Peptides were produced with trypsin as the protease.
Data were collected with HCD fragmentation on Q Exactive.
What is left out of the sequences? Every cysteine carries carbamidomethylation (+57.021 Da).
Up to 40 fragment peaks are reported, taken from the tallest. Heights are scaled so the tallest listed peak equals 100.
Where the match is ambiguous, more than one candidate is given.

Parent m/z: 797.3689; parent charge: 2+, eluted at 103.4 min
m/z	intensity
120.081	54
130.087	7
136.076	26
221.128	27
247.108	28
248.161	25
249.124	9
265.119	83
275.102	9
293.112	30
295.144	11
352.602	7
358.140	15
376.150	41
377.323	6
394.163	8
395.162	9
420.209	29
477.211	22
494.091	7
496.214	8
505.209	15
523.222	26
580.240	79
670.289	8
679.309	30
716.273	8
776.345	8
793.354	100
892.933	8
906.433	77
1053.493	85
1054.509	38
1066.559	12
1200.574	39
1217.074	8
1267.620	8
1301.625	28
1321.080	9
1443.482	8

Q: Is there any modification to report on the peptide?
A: No, nothing to report.

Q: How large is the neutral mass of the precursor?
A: Computed: 1592.723 Da. Method: (m/z − 1.00728) × 2.

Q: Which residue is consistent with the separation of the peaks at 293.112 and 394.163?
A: Delta = 101.051; match: threonine (T) (residue mass 101.048).

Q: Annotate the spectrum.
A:
- 248.16: y2
- 420.21: y4
- 580.24: y5
- 679.31: y6
- 793.35: y7
- 906.43: y8
- 1053.49: y9
- 1200.57: y10
- 1301.63: y11
- 293.11: b2
- 394.16: b3
- 130.09: y1-NH3
- 275.10: b2-H2O
- 376.15: b3-H2O
- 523.22: b4-H2O
- 670.29: b5-H2O
- 265.12: a2
- 221.13: internal TF-CO
- 249.12: internal TF
- 295.14: internal FF
- 120.08: Imm-F
- 136.08: Imm-Y

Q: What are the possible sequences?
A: EYTFFINVCGDTK [99%]